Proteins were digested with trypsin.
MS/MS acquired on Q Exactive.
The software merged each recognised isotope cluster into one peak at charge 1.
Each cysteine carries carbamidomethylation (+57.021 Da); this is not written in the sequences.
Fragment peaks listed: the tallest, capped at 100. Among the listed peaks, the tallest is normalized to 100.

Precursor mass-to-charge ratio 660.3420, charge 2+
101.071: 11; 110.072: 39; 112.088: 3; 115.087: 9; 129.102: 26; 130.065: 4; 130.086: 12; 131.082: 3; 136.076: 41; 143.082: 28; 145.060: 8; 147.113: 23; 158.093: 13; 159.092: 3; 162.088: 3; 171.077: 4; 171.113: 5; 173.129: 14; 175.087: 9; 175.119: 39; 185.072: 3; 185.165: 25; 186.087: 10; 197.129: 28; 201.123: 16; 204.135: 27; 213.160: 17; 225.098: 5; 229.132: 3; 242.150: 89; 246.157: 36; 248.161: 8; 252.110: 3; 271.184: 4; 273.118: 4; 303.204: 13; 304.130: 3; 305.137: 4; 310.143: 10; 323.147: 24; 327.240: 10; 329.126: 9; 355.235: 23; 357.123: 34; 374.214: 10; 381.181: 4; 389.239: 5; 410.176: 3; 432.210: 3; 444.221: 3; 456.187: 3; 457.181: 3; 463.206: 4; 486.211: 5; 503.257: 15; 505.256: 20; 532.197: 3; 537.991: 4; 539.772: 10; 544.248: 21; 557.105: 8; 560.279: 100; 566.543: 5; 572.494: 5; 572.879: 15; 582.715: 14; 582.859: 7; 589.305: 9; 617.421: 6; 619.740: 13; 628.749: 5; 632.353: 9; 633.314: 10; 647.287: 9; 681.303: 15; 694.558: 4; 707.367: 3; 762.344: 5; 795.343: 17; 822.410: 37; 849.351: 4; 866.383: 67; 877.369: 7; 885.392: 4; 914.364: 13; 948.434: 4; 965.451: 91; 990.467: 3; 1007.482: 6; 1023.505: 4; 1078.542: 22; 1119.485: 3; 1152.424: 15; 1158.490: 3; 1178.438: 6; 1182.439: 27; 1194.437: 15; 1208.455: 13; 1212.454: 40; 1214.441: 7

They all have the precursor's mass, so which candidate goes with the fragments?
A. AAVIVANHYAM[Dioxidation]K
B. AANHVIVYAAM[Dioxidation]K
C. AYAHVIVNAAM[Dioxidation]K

Candidate A.

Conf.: 90%
Fragment matches:
- imm(H), 110.072
- a2, 115.087
- y1-H2O, 129.102
- y1-NH3, 130.086
- imm(Y), 136.076
- b2, 143.082
- y1, 147.113
- b3, 242.150
- y2, 310.143
- internal ANH, 323.147
- a4, 327.240
- b4, 355.235
- y3, 381.181
- internal ANHY, 486.211
- y9^2, 539.772
- y4, 544.248
- y10^2, 589.305
- y5, 681.303
- y6, 795.343
- y7-NH3, 849.351
- y7, 866.383
- y8-NH3, 948.434
- y8, 965.451
- y9, 1078.542